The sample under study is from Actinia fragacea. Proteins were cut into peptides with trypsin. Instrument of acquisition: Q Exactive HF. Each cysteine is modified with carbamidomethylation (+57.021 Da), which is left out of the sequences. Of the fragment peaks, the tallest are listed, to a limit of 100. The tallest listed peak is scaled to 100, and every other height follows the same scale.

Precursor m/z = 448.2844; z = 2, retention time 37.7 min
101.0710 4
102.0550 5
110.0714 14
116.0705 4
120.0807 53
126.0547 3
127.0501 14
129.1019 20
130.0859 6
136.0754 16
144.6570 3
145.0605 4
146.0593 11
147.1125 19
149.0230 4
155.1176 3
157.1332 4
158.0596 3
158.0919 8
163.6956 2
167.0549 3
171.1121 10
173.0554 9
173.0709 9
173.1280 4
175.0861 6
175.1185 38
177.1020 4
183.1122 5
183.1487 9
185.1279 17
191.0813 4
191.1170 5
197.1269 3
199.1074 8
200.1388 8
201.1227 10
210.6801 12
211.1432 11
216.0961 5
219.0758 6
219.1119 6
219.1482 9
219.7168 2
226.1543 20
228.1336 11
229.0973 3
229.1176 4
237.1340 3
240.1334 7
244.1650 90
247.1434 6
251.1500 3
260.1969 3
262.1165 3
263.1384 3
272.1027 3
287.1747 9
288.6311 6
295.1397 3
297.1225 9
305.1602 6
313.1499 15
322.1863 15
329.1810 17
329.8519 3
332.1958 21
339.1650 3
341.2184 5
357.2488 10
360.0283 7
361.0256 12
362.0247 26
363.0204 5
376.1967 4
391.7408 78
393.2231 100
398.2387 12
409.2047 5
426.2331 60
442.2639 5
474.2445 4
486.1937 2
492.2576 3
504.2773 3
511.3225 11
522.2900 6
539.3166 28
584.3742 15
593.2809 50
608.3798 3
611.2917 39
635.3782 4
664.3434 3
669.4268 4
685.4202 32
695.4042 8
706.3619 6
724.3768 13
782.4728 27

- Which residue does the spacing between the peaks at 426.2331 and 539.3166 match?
  Gap of 113.0835 observed, consistent with residue mass 113.0841 for leucine or isoleucine (L/I).

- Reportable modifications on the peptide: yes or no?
  No.

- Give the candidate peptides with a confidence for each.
  LPTNIIPK (confidence 99%)

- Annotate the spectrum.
  129.1019 [y1-H2O]; 130.0859 [y1-NH3]; 147.1125 [y1]; 183.1487 [a2]; 211.1432 [b2]; 226.1543 [y2-H2O]; 244.1650 [y2]; 295.1397 [internal PTN-H2O]; 313.1499 [internal PTN]; 329.1810 [internal TNI]; 341.2184 [internal NII]; 357.2488 [y3]; 391.7408 [y7++]; 398.2387 [a4]; 409.2047 [b4-NH3]; 426.2331 [b4]; 442.2639 [internal TNII]; 511.3225 [a5]; 522.2900 [b5-NH3]; 539.3166 [b5]; 584.3742 [y5]; 635.3782 [b6-NH3]; 685.4202 [y6]; 782.4728 [y7]

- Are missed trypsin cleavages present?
  No site was missed.

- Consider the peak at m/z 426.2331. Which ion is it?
  Peak m/z 426.2331 -> b4: the first 4 residues (LPTN), charge 1+.

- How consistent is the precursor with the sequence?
  From the calculated m/z, 448.2842, an error of +0.4 ppm follows.